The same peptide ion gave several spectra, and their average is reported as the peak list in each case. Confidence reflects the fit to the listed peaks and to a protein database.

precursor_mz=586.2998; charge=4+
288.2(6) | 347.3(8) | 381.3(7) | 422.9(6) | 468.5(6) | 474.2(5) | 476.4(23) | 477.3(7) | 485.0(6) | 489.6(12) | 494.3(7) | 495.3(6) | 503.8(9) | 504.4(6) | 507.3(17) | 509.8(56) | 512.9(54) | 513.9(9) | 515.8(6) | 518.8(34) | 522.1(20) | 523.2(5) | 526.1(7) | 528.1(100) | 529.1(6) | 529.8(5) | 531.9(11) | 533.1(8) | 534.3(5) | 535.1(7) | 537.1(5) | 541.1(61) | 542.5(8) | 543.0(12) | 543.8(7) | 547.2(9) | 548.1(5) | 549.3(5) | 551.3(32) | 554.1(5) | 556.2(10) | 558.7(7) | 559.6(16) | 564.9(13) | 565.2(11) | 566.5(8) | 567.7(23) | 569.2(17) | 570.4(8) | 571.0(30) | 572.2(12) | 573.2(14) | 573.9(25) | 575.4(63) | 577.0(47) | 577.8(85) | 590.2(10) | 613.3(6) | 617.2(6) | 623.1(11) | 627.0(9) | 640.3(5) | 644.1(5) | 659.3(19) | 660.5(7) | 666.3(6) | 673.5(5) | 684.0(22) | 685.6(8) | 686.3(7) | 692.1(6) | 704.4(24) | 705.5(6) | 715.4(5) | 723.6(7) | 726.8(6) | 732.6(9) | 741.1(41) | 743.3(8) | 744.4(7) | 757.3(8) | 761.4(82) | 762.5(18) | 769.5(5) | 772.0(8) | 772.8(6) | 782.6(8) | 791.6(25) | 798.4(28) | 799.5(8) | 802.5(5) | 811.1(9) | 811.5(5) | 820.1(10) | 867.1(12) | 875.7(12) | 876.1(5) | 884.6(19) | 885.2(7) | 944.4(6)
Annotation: 347.3 = y3 | 476.4 = y4 | 575.4 = y5 | 704.4 = y6 | 761.4 = y7 | 798.4 = b7 | 503.8 = b9++ | 627.0 = b11++ | 684.0 = b12++ | 741.1 = b13++ | 791.6 = b14++ | 528.1 = b14+++ | 820.1 = b15++ | 884.6 = b16++ | 811.1 = b15-H2O++ | 477.3 = y4 isotope | 705.5 = y6 isotope | 762.5 = y7 isotope | 799.5 = b7 isotope
Sequence: GVIHYLDAHFVNNTGEVETVK 99%
Elemental formula: C105H160N28O33; Calculated monoisotopic mass: 2341.1703 Da; Explained intensity: 33%; Organism: Schizosaccharomyces pombe

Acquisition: Species sampled: Schizosaccharomyces pombe. The technique used to fragment the peptides was CID. Fragments were measured at unit resolution, so match them within 0.5 m/z.